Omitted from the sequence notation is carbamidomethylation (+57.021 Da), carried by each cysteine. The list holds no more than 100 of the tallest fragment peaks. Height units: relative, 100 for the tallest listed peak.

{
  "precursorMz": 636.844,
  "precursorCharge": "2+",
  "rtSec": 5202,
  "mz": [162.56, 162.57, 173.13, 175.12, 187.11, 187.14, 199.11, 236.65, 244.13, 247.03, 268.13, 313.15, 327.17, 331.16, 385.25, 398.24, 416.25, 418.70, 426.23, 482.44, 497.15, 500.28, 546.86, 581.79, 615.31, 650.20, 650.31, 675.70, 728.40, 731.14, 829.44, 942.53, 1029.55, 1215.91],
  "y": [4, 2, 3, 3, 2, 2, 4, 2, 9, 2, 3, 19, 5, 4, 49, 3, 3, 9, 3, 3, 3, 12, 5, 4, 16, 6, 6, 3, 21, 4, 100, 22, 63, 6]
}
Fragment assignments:
175.12,y1+ +R
385.25,y3+ +PI
500.28,y4+ +D
615.31,y5+ +D
728.40,y6+ +I
829.44,y7+ +T
942.53,y8+ +I
1029.55,y9+ +S
244.13,b3+ +SGV
331.16,b4+ +S
313.15,b4-H2O+
426.23,b5-H2O+
187.11,internal VS
What it could be:
  SGVSITIDDPIR - near certain, 99%
Modifications: none
Explained intensity: 80%
Cleavages seen: 8 of 11
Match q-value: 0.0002

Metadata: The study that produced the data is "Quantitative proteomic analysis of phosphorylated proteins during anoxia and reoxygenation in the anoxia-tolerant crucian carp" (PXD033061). Taxon: Carassius carassius. Sample details: material: brain; extract: phosphopeptides (TiO2 enrichment). Digestion: trypsin. Analysis was carried out on Q Exactive.